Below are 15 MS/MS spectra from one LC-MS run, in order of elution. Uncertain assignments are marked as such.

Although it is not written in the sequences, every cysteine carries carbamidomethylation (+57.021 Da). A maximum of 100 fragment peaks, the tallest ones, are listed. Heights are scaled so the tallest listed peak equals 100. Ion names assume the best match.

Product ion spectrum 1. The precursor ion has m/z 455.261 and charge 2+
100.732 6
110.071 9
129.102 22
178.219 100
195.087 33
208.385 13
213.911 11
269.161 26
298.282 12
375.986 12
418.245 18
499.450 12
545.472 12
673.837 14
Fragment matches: nothing assigned
Assignment: no peptide assigned

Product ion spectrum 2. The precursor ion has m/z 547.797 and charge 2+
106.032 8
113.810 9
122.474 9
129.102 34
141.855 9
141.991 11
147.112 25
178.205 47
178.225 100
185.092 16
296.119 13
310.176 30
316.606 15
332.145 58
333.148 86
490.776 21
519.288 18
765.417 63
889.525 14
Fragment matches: nothing assigned
Assignment: no peptide assigned

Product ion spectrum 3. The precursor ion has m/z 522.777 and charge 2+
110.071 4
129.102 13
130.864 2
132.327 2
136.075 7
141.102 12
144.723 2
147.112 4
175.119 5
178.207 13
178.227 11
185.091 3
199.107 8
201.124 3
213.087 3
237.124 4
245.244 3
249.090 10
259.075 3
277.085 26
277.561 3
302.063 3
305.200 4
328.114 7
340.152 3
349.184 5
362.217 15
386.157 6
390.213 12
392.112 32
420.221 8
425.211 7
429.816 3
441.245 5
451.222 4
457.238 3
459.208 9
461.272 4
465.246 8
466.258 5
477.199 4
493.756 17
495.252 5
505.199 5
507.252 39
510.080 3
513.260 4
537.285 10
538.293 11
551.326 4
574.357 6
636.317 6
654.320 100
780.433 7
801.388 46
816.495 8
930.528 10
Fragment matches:
- 136.075: Imm-Y
- 175.119: y1
- 237.124: a2
- 425.211: y3
- 441.245: y6^2
- 507.252: b3
- 538.293: y4
- 780.433: y5
Assignment: YTK(+114.04)LSYR
Reliability: moderate, 70%
Could also be: n/a

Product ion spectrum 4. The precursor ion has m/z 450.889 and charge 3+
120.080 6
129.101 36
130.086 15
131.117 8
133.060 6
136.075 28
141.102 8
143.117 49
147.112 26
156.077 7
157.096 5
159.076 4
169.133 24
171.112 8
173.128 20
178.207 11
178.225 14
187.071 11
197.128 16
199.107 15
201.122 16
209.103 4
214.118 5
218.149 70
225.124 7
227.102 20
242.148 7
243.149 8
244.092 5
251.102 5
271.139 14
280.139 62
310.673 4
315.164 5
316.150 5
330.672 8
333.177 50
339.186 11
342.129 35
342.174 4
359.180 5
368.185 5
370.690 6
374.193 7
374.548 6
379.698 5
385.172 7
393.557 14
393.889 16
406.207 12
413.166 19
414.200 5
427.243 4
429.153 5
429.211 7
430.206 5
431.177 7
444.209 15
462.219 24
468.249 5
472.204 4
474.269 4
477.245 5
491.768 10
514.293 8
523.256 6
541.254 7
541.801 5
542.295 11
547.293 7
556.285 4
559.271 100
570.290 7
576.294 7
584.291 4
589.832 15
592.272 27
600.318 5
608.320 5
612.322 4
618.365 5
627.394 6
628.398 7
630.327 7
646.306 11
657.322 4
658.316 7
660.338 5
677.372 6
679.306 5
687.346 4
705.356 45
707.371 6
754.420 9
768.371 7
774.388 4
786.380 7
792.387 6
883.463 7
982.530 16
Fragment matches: nothing assigned
Assignment: no reliable match

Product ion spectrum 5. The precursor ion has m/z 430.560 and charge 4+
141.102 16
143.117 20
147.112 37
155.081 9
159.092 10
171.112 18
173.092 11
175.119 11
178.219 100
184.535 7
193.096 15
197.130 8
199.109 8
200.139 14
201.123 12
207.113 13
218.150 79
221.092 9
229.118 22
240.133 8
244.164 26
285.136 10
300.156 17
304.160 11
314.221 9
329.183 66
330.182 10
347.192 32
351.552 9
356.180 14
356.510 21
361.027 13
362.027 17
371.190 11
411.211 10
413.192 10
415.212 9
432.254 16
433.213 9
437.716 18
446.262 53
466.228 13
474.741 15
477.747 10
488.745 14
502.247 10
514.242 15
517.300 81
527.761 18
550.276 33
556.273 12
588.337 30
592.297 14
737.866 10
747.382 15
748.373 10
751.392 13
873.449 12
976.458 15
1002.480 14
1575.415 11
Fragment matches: nothing assigned
Assignment: unassigned

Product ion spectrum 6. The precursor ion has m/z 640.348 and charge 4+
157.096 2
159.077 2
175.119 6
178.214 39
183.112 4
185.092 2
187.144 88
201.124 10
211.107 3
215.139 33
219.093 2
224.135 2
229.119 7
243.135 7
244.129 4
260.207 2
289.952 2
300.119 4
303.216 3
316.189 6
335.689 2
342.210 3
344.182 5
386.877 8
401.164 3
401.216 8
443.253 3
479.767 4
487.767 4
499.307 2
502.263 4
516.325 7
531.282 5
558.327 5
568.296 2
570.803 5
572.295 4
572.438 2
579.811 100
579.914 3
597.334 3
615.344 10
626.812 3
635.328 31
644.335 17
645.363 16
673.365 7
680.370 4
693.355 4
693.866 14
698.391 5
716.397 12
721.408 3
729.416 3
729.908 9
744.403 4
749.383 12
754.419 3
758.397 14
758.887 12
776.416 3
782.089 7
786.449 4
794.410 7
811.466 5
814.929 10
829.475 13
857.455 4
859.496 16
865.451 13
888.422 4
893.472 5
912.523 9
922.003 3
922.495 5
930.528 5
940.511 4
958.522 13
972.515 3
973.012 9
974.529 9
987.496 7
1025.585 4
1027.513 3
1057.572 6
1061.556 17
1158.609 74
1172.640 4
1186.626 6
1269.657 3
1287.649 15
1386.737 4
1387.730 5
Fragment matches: nothing assigned
Assignment: unidentified

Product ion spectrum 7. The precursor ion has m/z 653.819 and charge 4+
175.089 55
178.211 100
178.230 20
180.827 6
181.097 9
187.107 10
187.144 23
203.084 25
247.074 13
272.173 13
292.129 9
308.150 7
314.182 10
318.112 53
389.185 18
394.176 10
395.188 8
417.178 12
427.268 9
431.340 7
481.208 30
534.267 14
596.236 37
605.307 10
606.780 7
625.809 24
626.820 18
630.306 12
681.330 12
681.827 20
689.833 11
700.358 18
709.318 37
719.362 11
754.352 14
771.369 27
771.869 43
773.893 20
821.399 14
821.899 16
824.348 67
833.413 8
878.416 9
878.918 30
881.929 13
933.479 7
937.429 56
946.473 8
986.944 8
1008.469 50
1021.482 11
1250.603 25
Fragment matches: nothing assigned
Assignment: unassigned

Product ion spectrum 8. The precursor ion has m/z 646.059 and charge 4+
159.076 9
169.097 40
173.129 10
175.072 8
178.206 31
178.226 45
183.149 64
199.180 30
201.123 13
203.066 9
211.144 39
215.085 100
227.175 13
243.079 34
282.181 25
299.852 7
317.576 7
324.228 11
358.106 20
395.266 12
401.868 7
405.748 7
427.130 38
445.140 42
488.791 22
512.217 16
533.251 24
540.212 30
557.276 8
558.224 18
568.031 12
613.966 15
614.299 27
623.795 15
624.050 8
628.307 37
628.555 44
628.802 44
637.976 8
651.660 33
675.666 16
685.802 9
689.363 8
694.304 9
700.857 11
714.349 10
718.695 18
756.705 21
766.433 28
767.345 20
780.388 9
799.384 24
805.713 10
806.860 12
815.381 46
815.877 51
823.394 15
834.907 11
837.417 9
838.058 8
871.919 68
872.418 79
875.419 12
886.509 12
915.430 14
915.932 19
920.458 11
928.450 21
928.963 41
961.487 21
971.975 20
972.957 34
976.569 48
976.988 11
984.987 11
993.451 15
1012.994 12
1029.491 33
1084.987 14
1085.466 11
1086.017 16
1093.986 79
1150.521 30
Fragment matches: nothing assigned
Assignment: not identified

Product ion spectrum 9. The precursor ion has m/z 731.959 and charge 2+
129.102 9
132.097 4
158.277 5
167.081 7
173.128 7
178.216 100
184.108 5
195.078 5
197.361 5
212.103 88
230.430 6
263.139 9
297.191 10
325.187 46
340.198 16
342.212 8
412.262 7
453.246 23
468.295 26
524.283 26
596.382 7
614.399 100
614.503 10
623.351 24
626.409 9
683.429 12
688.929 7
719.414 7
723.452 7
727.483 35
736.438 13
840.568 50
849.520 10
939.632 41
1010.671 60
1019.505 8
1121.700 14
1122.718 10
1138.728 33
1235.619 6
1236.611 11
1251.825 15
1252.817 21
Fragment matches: nothing assigned
Assignment: no confident match

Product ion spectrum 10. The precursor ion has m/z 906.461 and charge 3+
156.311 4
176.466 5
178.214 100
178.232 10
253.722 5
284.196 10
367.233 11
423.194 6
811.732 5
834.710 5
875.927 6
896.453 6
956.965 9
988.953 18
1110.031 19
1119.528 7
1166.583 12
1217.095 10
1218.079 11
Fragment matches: nothing assigned
Assignment: no confident match

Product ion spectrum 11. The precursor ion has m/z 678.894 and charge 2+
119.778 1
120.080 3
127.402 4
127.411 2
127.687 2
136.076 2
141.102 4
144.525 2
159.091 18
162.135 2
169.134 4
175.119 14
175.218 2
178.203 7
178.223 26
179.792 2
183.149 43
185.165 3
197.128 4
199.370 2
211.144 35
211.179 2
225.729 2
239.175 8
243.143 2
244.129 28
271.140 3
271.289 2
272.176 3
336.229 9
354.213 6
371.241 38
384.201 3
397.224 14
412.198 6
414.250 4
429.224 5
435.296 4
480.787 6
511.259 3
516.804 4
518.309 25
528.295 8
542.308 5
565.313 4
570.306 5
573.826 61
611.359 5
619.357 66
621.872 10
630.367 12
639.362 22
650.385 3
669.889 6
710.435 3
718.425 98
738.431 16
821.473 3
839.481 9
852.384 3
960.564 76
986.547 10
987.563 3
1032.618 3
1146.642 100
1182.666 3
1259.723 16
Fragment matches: nothing assigned
Assignment: unknown

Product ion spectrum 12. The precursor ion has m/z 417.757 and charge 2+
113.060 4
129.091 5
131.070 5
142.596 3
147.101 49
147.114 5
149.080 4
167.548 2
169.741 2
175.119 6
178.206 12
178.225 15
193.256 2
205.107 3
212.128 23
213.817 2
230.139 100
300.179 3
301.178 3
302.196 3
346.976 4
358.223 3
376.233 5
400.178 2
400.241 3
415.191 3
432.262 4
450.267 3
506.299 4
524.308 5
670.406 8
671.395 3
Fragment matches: nothing assigned
Assignment: no reliable match

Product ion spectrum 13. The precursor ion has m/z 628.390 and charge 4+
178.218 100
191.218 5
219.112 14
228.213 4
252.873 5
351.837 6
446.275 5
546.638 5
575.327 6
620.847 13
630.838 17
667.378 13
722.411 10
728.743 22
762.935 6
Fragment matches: nothing assigned
Assignment: unassigned

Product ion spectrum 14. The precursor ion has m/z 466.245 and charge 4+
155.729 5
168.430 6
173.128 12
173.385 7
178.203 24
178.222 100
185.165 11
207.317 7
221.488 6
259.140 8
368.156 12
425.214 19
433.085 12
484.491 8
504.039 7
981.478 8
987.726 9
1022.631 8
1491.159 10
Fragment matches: nothing assigned
Assignment: no peptide assigned

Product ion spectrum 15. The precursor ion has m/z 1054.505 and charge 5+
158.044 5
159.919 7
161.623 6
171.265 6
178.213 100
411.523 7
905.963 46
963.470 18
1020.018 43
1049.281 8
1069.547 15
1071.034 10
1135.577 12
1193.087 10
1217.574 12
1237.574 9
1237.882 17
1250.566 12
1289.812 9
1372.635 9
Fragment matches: nothing assigned
Assignment: unknown

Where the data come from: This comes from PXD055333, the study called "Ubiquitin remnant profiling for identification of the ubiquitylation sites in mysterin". Sample source (organism): Homo sapiens. Recorded for this sample: strain: HEK293T; material: cells; genotype: mysterin wild type overexpression; extract: K-ε-GG ubiquitin remnant peptide enrichment. Digestion was done with trypsin. Acquisition details: instrument Orbitrap Fusion Lumos, fragmentation HCD.